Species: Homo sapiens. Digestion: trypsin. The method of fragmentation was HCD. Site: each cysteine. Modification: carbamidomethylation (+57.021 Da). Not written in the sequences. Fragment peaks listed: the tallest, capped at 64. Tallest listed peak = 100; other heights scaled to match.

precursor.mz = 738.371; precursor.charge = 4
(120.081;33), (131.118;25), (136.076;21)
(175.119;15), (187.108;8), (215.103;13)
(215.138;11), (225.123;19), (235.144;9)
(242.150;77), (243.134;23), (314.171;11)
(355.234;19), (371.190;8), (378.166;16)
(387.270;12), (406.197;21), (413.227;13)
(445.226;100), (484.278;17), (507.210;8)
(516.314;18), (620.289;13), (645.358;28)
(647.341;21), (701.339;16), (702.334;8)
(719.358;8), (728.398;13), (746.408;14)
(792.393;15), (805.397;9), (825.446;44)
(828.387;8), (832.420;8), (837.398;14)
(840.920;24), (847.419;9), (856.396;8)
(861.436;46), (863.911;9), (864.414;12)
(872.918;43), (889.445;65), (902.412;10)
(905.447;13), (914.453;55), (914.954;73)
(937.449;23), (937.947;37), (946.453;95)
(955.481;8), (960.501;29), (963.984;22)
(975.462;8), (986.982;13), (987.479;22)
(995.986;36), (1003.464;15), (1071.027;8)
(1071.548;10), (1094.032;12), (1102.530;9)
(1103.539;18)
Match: LQLEYVDVVFANRPDSNTPM(ox)EEIVR - very strong
Bonds covered: 17 of 24
Source protein: Voltage-gated potassium channel subunit beta-1 (KCNAB1, Q14722)
Protein's organism: Homo sapiens
Observed mass: 2949.455 Da
Residues the ladder does not order: L1-Q2, N12-R13, P14-T18, I23-V24
Peak annotations:
imm. F: 120.081
imm. Y: 136.076
y1: 175.119
int(VD-CO): 187.108
int(VD): 215.103
int(LE-CO): 215.138
b2-NH3: 225.123
b2: 242.150
int(LE): 243.134
int(VDV): 314.171
b3: 355.234
int(QLE): 371.190
int(YVD): 378.166
y3: 387.270
int(LEY): 406.197
y7-CH4SO++: 413.227
y7++: 445.226
b4: 484.278
int(EYVD): 507.210
y4: 516.314
y5: 645.358
b5: 647.341
y12++: 702.334
b6-H2O: 728.398
b6: 746.408
y6: 792.393
y14-CH4SO++: 805.397
y7-CH4SO: 825.446
y14-H2O++: 828.387
y14++: 837.398
y15-CH4SO++: 840.920
b7: 861.436
y15-H2O++: 863.911
y15-H2O++ isotope: 864.414
y15++: 872.918
y7: 889.445
y16-CH4SO++: 914.453
y16-CH4SO++ isotope: 914.954
y16-H2O++: 937.449
y16-NH3++: 937.947
y16++: 946.453
b8: 960.501
y17-CH4SO++: 963.984
y17-H2O++: 986.982
y17-NH3++: 987.479
y17++: 995.986
y19-H2O++: 1094.032